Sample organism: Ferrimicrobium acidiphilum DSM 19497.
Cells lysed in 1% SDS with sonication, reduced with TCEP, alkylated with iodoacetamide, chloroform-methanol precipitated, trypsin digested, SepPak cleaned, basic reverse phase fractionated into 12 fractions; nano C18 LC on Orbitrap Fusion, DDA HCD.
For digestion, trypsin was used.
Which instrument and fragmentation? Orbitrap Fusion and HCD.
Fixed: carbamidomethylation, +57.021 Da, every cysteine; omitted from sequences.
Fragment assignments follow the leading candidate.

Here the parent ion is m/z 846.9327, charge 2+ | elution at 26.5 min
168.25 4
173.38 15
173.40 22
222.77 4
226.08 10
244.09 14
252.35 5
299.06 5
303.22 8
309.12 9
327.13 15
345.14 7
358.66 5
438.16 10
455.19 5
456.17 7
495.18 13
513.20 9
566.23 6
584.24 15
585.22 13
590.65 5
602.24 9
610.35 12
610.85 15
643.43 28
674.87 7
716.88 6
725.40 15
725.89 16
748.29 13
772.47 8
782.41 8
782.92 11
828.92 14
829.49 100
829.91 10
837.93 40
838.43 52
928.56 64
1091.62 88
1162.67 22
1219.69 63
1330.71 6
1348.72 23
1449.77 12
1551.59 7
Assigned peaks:
303.22	y2 +RK
643.43	y6
772.47	y7 +E
829.49	y8 +G
928.56	y9 +V
1091.62	y10 +Y
1162.67	y11 +A
1219.69	y12 +G
610.35	y12++
1348.72	y13 +E
674.87	y13++
1449.77	y14 +T
725.40	y14++
782.41	y15++ +N
244.09	b2 +EN
345.14	b3 +T
602.24	b6 +EGA
1330.71	y13-H2O
716.88	y14-NH3++
226.08	b2-H2O
327.13	b3-H2O
456.17	b4-H2O
513.20	b5-H2O
584.24	b6-H2O
585.22	b6-NH3
748.29	b7-NH3
837.93	precursor-H2O++
838.43	precursor-NH3++
610.85	y12++ M+1
782.92	y15++ M+1
Candidate: ENTEGAYVGEGGLLRK
Probability correct: 99%
Molecular formula: C72H117N21O26 | Calculated monoisotopic mass: 1691.8479 Da | Share of listed intensity explained: 82% | Backbone bonds with an ion: 11 of 15 | Source protein: 3-isopropylmalate dehydrogenase (leuB, A0A0D8FWL2) | Position in protein: 126-141 | Observed mass: 1691.851 Da